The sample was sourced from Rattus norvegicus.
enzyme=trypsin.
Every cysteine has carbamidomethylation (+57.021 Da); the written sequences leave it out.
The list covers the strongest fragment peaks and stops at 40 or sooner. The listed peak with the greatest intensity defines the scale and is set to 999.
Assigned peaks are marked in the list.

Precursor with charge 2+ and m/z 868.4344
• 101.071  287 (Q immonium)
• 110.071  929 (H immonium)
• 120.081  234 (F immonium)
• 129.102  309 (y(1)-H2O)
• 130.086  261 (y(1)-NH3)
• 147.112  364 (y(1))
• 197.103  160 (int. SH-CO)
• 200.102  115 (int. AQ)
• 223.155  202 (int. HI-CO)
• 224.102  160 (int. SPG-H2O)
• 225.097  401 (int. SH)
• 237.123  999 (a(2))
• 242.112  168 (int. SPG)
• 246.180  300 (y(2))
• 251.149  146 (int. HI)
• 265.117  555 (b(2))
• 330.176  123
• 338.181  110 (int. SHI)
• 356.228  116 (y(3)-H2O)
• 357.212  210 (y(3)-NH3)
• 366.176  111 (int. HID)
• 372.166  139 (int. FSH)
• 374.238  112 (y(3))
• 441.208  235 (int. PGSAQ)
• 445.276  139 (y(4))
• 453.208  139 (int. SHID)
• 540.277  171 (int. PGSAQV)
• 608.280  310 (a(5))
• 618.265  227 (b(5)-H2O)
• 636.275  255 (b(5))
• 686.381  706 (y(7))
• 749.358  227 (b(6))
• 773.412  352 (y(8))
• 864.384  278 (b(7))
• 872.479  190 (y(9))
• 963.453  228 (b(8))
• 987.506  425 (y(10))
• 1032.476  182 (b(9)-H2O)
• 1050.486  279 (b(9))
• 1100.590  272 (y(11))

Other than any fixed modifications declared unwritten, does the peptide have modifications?
No, nothing to report.

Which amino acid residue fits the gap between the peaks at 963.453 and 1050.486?
A residue mass of 87.032, that of serine (S), matches the observed gap of 87.033.

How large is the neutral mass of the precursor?
Computed: 1734.854 Da. Method: (m/z − 1.00728) × 2.

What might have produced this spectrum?
TYFSHIDVSPGSAQVK - confident